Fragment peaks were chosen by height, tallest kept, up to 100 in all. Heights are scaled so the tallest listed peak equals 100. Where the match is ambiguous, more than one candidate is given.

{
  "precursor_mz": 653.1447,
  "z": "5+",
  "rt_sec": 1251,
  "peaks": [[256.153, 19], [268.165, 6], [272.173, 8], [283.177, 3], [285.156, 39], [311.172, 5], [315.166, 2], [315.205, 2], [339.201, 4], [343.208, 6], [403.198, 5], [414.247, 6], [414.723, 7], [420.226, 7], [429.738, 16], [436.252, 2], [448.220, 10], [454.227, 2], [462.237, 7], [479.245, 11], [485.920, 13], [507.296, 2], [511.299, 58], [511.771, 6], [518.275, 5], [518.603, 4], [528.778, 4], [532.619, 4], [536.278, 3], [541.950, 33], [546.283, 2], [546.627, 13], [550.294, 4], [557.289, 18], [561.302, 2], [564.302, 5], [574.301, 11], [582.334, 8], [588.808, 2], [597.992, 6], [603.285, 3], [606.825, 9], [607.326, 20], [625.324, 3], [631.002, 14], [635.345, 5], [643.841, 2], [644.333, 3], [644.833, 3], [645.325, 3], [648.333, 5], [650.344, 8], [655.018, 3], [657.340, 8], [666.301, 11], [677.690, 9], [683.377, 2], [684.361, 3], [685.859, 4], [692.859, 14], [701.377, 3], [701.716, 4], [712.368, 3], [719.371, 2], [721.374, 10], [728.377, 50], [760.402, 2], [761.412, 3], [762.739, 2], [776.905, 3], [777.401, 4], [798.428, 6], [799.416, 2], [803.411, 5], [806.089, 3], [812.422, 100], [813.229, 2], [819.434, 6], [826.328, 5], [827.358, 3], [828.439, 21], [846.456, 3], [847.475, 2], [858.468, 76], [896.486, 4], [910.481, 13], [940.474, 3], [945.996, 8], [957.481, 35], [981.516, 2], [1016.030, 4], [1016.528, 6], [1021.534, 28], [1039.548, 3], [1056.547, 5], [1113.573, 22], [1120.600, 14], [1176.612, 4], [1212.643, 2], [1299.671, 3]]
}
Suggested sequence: not identified

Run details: Organism of origin: Myxococcus xanthus DK 1622. Enzyme used for proteolysis: trypsin. MS instrument: Orbitrap Exploris 480 | fragmentation: HCD.